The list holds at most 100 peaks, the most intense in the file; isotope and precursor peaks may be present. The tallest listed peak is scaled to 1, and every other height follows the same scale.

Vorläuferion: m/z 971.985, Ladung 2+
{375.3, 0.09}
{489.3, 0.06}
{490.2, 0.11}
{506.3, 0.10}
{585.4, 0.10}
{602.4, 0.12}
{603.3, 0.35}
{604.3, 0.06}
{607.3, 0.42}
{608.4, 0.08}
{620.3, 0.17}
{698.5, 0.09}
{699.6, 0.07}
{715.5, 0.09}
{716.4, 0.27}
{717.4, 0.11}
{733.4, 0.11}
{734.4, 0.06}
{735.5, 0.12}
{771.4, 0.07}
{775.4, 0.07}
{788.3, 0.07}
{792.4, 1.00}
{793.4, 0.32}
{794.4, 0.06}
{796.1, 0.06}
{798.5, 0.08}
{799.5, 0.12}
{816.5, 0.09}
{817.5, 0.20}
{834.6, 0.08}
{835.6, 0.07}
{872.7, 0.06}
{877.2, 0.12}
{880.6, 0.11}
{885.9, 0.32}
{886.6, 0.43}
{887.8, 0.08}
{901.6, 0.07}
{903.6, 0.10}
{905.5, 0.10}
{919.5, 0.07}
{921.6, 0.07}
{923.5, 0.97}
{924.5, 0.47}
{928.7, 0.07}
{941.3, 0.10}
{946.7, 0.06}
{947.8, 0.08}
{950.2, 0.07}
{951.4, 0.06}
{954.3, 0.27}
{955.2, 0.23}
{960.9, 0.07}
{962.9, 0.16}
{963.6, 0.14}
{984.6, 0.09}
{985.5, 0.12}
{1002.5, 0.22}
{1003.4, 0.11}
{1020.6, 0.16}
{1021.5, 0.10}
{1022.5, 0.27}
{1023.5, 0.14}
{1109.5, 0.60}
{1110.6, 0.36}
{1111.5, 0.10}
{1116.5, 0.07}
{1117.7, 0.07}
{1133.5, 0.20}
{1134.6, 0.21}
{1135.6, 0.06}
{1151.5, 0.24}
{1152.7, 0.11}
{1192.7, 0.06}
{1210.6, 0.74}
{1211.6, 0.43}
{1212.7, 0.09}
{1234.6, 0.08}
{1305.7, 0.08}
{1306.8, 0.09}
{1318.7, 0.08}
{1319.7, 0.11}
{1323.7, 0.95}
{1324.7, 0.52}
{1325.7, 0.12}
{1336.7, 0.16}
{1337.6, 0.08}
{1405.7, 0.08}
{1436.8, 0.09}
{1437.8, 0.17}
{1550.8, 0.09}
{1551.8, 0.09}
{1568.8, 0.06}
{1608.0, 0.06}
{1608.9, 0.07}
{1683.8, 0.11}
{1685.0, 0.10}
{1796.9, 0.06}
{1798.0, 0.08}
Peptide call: TAYGNILTSVMGQTMDLK [near certain]
Modified residues: none | Molecular formula: C83H139N21O28S2 | Backbone bonds with an ion: 15 of 17 | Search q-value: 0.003 | Protein: Uncharacterized protein (A0A8W8KZA3) | Position in protein: 386-403 | Observed mass: 1941.955 Da | Termini: one end was not made by the enzyme | Residues the ladder does not order: T1-A2, G4-N5
Peak labels: 375.3 (y3) | 506.3 (y4) | 607.3 (y5) | 735.5 (y6) | 792.4 (y7) | 923.5 (y8) | 1022.5 (y9) | 1109.5 (y10) | 1210.6 (y11) | 1323.7 (y12) | 1436.8 (y13) | 1608.0 (y15) | 885.9 (y16++) | 620.3 (b6) | 733.4 (b7) | 834.6 (b8) | 1020.6 (b10) | 1151.5 (b11) | 1336.7 (b13) | 1437.8 (b14) | 1568.8 (b15) | 1683.8 (b16) | 1796.9 (b17) | 775.4 (y7-NH3) | 905.5 (y8-H2O) | 1192.7 (y11-H2O) | 1305.7 (y12-H2O) | 490.2 (b5-NH3) | 602.4 (b6-H2O) | 603.3 (b6-NH3) | 715.5 (b7-H2O) | 716.4 (b7-NH3) | 816.5 (b8-H2O) | 817.5 (b8-NH3) | 903.6 (b9-H2O) | 1002.5 (b10-H2O) | 1133.5 (b11-H2O) | 1134.6 (b11-NH3) | 1318.7 (b13-H2O) | 1319.7 (b13-NH3) | 1550.8 (y14 or b15-H2O) | 962.9 (p-H2O++) | 604.3 (b6-NH3 iso1) | 608.4 (y5 iso1) | 734.4 (b7 iso1) | 793.4 (y7 iso1) | 924.5 (y8 iso1) | 1003.4 (b10-H2O iso1) | 1021.5 (b10 iso1) | 1023.5 (y9 iso1) | 1110.6 (y10 iso1) | 1135.6 (b11-NH3 iso1) | 1152.7 (b11 iso1) | 1211.6 (y11 iso1) | 1324.7 (y12 iso1) | 1337.6 (b13 iso1) | 1608.9 (y15 iso1) | 1685.0 (b16 iso1) | 1798.0 (b17 iso1)

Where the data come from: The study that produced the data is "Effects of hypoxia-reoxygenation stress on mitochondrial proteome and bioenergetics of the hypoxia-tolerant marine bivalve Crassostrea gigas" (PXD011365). The sample material stems from Magallana gigas. The sample: material: gill mitochondria; extract: phosphoprotein-enriched mitochondrial proteins. Enzyme: trypsin. MS2 resolution: low (0.5 m/z tolerance).